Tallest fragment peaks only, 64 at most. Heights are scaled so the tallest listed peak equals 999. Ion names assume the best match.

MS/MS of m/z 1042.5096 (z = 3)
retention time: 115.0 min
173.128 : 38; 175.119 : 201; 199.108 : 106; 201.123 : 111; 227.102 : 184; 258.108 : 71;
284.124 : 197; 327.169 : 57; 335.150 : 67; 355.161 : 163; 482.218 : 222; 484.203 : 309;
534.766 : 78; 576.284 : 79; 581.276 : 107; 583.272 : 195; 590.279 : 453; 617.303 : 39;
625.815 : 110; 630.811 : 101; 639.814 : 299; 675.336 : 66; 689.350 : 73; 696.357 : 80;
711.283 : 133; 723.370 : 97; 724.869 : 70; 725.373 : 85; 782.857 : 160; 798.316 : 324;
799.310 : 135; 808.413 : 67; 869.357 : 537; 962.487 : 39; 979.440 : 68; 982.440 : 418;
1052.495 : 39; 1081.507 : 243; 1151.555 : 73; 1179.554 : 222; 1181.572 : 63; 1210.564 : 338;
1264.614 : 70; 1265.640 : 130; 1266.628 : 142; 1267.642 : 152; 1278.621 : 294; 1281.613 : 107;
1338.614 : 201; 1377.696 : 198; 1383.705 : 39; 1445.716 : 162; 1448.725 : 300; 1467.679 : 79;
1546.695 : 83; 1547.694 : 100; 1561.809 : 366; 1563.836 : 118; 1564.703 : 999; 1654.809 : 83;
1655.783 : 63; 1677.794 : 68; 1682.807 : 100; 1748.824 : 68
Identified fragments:
| m/z | ion |
|---|---|
| 175.119 | y1 |
| 335.150 | y2 |
| 482.218 | y3 |
| 711.283 | y5 |
| 798.316 | y6 |
| 869.357 | y7 |
| 982.440 | y8 |
| 1081.507 | y9 |
| 1210.564 | y10 |
| 1338.614 | y12 |
| 1564.703 | y14 |
| 782.857 | y14++ |
| 1677.794 | y15 |
| 1748.824 | y16 |
| 201.123 | b2 |
| 808.413 | b7 |
| 1179.554 | b10 |
| 590.279 | b10++ |
| 1278.621 | b11 |
| 639.814 | b11++ |
| 1377.696 | b12 |
| 689.350 | b12++ |
| 1448.725 | b13 |
| 724.869 | b13++ |
| 1561.809 | b14 |
| 1546.695 | y14-H2O |
| 1547.694 | y14-NH3 |
| 581.276 | b10-H2O++ |
| 630.811 | b11-H2O++ |
| 173.128 | a2 |
| 1151.555 | a10 |
| 199.108 | internal-PE-CO |
| 227.102 | internal-PE |
| 258.108 | internal-EGA |
| 284.124 | internal-PEG |
| 355.161 | internal-PEGA |
| 484.203 | internal-PEGAE |
| 583.272 | internal-PEGAEV |
| 725.373 | b13++ isotope |
Best candidate: VTVNAWHQDQVVALPEGAEVLASNDFC(+57.02)R
P(correct): 0.99
Mods: carbamidomethylation on C27; Formula: C136H209N39O44S; Calculated mass: 3124.5036 Da; Precursor error: +1.1 ppm; Intensity explained: 79%; Bonds covered: 17 of 27; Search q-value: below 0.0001; Protein: Glutamine amidotransferase, class I (SPO1301, Q5LTW1); Location: 129-156; Species: Ruegeria pomeroyi; Measured neutral mass: 3124.507 Da

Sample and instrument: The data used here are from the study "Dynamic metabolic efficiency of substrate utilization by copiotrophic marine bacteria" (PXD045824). The study covers Alteromonas macleodii and Ruegeria pomeroyi DSS-3. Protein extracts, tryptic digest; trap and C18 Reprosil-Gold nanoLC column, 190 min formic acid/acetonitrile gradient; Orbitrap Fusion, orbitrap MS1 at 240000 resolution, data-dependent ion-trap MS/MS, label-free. Experimental condition: strain: DSS-3; material: cells; medium: acetate. Protease: trypsin. Mass spectrometer used: Orbitrap Fusion.